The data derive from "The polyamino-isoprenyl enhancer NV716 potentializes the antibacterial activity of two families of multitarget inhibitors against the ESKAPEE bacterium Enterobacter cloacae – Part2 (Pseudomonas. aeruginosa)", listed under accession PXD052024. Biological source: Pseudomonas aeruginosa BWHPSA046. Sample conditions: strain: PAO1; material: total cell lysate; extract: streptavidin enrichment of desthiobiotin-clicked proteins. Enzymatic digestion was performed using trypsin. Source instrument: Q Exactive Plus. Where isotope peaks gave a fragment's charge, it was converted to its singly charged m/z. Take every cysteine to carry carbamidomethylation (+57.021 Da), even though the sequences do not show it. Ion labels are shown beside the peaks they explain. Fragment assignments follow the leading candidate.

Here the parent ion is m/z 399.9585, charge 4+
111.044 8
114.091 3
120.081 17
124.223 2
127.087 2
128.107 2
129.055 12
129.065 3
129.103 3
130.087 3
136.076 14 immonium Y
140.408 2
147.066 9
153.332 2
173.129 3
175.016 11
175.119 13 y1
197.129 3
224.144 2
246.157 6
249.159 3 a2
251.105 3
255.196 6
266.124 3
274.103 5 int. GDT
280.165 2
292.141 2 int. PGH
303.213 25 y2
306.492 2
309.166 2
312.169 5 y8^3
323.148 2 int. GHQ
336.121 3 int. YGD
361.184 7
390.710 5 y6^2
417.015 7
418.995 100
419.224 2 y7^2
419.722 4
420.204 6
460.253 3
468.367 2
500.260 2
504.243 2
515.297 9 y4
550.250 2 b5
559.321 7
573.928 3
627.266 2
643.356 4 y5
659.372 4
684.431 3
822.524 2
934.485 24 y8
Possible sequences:
1. IYGDTIPGHQPDKR 99%
Mods: none | Molecular formula: C70H109N21O22 | Explained intensity: 31% | Cleavages seen: 8 of 13 | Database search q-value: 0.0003 | Taxon: Pseudomonas aeruginosa